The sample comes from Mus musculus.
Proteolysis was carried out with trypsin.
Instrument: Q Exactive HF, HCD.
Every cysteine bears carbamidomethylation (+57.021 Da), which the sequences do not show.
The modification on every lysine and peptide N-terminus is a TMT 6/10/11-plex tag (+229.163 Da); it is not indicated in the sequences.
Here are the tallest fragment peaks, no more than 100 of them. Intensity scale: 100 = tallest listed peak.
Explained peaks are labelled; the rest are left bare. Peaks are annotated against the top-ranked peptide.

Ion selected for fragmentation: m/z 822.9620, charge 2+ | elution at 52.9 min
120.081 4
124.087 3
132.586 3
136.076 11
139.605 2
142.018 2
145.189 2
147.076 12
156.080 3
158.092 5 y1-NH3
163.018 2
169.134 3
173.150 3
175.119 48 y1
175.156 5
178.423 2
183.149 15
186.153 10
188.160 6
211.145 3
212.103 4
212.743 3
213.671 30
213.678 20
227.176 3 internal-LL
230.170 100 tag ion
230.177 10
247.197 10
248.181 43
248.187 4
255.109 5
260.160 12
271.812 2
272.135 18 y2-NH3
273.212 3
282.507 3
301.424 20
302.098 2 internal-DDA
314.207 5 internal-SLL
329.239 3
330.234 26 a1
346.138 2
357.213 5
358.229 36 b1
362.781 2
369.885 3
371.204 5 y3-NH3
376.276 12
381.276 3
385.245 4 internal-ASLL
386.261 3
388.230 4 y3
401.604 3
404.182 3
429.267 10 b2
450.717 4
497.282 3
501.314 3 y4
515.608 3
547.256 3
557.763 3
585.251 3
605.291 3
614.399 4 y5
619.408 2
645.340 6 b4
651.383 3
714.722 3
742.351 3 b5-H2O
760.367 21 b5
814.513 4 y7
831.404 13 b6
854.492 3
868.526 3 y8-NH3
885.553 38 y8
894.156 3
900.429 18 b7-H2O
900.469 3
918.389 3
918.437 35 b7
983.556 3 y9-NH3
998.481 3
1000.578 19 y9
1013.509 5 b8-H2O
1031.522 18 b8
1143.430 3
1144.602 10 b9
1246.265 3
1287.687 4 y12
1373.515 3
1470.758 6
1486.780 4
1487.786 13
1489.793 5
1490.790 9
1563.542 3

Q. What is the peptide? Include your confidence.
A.
* QATDDASLLIVNR, very high, 99%